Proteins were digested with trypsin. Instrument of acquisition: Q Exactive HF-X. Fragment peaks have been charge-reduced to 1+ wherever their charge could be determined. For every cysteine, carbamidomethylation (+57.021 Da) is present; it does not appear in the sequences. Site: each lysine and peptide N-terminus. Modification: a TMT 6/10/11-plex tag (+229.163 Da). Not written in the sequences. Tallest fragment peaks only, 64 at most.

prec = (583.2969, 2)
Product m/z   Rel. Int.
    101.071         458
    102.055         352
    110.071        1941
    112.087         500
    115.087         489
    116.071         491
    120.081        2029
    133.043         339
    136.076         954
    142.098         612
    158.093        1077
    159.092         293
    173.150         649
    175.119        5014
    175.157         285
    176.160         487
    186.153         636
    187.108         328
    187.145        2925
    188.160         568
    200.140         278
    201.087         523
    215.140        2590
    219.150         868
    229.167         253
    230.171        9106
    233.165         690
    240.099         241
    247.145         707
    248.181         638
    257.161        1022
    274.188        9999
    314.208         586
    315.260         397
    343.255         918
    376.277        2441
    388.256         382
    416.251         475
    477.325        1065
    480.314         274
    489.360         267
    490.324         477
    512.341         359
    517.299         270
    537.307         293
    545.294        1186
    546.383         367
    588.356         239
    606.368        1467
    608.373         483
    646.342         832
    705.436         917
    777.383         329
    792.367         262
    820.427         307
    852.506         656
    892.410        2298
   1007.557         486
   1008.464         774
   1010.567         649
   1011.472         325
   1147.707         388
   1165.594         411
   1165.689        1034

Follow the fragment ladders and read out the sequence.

For precursor m/z 583.2969 and charge 2+: neutral mass 1164.579 Da.

b series read N-terminus first; origin at a proton (1.007):
b1 416.251: +415.244 = W with the terminal +229.16
b2 545.294: +129.043 = E
b3 646.342: +101.048 = T
b4 777.383: +131.041 = M
b5 892.410: +115.027 = D
Step from the last b ion to MH+ less water: 255.17 = a gap consistent with R + V

Partial sequence: WETMD[255.17 Da].

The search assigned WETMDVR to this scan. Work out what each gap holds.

255.17 = VR (calculated 255.170)
Total: 1164.580 Da calculated, 1164.579 Da from the precursor.

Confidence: very strong, 98%
Peaks accounted for: 274.188 y2, 230.171 intact tag, 175.119 y1, 892.410 b5, 545.294 b2, 158.093 y1-NH3, 257.161 y2-NH3, 646.342 b3, 112.087 imm. R-NH3, 416.251 b1, 1165.594 parent, 388.256 a1, 102.055 imm. E, 777.383 b4, 159.092 imm. W, 517.299 a2